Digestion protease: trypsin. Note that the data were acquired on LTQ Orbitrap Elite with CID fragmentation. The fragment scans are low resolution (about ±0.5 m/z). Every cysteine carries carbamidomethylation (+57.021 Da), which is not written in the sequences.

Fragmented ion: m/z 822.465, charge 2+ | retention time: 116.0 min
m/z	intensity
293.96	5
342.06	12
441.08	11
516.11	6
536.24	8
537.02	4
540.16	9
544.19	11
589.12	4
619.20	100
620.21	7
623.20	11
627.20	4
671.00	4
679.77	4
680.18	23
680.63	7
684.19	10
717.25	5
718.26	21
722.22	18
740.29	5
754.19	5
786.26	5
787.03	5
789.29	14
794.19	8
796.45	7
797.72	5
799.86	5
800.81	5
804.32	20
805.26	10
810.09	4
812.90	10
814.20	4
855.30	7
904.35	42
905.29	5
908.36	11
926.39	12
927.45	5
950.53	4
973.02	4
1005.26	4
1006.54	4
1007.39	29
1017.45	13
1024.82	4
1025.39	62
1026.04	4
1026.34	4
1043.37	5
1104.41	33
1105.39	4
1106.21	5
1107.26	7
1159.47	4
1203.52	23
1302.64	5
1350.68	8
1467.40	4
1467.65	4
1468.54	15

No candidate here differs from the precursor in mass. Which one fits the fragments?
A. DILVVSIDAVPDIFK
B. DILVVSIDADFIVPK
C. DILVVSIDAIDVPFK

Select A (DILVVSIDAVPDIFK). Matching b and y ions: 18 for A, 14 for B and 16 for C.

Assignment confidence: 99%
Ions assigned:
  293.96 y2
  619.20 y5
  718.26 y6
  789.29 y7
  904.35 y8
  1017.45 y9
  1104.41 y10
  1203.52 y11
  1302.64 y12
  342.06 b3
  441.08 b4
  540.16 b5
  627.20 b6
  740.29 b7
  855.30 b8
  926.39 b9
  1025.39 b10
  1350.68 b13
  722.22 b7-H2O
  908.36 b9-H2O
  1007.39 b10-H2O
  620.21 y5 13C
  905.29 y8 13C
  927.45 b9 13C
  1105.39 y10 13C